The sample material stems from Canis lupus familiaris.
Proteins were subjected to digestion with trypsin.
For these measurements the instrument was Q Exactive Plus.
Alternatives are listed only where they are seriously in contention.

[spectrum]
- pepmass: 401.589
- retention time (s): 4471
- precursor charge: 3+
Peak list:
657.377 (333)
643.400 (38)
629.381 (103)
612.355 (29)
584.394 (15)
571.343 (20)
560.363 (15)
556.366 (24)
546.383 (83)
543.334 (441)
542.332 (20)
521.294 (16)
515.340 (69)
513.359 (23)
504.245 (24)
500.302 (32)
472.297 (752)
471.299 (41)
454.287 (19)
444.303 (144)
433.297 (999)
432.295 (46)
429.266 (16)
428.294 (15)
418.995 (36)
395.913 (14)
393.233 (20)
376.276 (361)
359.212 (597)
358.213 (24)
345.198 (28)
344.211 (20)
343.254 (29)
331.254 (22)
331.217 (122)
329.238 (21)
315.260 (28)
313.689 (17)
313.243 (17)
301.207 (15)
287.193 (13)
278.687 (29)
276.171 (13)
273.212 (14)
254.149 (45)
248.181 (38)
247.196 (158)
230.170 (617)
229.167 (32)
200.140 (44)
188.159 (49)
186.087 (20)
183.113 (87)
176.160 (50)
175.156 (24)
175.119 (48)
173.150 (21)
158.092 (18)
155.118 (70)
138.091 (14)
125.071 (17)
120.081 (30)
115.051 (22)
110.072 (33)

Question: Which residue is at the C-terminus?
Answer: K (lysine).

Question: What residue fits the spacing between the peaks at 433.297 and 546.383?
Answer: A residue mass of 113.084, that of leucine or isoleucine (L/I), matches the observed gap of 113.086.

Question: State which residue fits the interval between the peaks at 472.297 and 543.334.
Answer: The step is 71.037; alanine (A) has residue mass 71.037 and matches it.

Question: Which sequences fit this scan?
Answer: (+229.16)-ELANLGK(+229.16)
Confidence: 0.99

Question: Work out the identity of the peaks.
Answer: 433.297 = y2, 472.297 = b2, 230.170 = cleaved tag, 359.212 = b1, 543.334 = b3, 376.276 = y1, 657.377 = b4, 444.303 = a2, 331.217 = a1, 629.381 = a4, 546.383 = y3, 515.340 = a3, 643.400 = y4-NH3, 186.087 = int. AN, 454.287 = b2-H2O, 158.092 = int. AN-CO, 395.913 = precursor-NH3+++

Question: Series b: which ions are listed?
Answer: b1, b2, b3 and b4.

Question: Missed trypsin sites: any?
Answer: Zero.

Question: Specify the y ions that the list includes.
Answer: y1, y2 and y3.

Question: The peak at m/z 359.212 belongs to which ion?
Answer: The identity of the m/z 359.212 peak is b1: the first residue (E), charge 1+.